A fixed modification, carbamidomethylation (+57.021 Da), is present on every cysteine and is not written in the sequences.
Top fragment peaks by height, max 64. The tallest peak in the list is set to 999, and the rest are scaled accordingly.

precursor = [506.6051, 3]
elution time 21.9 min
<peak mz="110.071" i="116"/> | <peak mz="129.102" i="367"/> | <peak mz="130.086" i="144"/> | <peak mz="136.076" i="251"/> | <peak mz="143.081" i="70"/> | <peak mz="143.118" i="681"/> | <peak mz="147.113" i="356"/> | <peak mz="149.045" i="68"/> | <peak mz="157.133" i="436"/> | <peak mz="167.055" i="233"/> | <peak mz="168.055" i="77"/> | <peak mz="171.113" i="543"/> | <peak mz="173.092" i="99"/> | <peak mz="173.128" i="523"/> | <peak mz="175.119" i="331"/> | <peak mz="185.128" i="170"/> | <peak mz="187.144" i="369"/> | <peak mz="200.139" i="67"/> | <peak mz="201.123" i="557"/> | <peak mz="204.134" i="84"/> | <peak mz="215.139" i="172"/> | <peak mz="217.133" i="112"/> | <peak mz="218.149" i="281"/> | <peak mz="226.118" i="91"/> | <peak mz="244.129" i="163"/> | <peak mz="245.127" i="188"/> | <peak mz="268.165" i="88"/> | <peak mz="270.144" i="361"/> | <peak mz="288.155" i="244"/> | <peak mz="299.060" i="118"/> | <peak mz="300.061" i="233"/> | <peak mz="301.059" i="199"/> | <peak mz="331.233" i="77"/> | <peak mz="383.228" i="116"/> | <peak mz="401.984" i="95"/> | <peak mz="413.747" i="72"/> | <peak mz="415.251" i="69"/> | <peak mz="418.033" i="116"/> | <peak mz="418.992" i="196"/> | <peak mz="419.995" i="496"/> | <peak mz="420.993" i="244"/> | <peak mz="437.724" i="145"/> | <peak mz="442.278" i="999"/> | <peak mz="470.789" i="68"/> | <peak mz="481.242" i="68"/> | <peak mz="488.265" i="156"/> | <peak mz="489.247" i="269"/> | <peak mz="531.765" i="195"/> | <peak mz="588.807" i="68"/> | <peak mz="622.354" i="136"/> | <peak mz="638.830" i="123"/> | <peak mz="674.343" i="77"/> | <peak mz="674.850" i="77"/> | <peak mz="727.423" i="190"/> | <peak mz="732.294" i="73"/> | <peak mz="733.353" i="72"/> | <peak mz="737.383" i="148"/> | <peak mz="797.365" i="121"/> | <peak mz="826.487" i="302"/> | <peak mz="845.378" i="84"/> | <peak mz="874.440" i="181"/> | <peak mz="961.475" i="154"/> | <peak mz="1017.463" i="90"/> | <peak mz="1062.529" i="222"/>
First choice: VAATITSHDAGYIAK - 0.99
Monoisotopic mass: 1516.7886 Da; Error: +3.2 ppm; Matched intensity: 39%; Bonds covered: 10 of 14; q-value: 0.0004; Neutral mass: 1516.793 Da; Residues the ladder does not order: V1-A2, T4-I5, A10-Y12
Marked peaks: 110.071 [imm H]; 129.102 [y1-H2O]; 130.086 [y1-NH3]; 136.076 [imm Y]; 143.118 [a2]; 147.113 [y1]; 171.113 [b2]; 200.139 [y2-H2O]; 201.123 [y2-NH3]; 218.149 [y2]; 226.118 [int(AAT-H2O)]; 244.129 [int(AAT)]; 331.233 [y3]; 437.724 [y8 2+]; 481.242 [y9 2+]; 531.765 [y10 2+]; 622.354 [y6]; 638.830 [y12 2+]; 674.343 [y13 2+]; 674.850 [y13 2+ M+1]; 737.383 [y7]; 874.440 [y8]; 961.475 [y9]; 1062.529 [y10]

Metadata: Proteins were digested with trypsin. Acquisition: HCD on Q Exactive.